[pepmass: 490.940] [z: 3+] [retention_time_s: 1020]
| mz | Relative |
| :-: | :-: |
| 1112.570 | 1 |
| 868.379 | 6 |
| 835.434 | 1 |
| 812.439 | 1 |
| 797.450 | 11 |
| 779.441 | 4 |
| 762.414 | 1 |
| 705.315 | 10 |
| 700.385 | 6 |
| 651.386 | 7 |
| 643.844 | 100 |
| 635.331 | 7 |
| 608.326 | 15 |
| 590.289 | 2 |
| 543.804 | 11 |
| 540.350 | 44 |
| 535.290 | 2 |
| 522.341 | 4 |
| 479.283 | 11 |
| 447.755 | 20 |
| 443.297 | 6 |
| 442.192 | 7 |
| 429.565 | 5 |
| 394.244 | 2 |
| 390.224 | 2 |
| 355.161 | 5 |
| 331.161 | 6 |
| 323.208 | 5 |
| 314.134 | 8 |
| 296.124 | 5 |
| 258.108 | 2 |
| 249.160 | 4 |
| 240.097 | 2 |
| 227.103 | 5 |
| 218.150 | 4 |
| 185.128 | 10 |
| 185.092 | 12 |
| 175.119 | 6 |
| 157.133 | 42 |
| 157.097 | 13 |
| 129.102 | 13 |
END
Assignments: y11++ (643.844), a2+ (157.133), y10++ (608.326), y8++ (479.283), y9++ (543.804), b2+ (185.128), y11-NH3++ (635.331), y12++ (700.385), y1+ (175.119), y11+++ (429.565), b10++ (535.290), y7-NH3+ (812.439)
Ranking:
#1 AIAEEKREAANLR [near certain]
Chemical formula: C61H107N21O21
Monoisotopic mass: 1469.7950 Da
Explained intensity: 50%
Bonds covered: 7 of 12
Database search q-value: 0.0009
Source protein: Transport and Golgi organization protein 1 homolog (MIA3, Q5JRA6)
Location: 1611-1623
Taxon: Homo sapiens
Precursor neutral mass: 1469.798 Da
Residues the ladder does not order: K6-A10, N11-L12

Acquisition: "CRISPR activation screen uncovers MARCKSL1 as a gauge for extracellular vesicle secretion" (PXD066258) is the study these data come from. Source species: Homo sapiens. Digestion: trypsin. Ion dissociation was performed by HCD.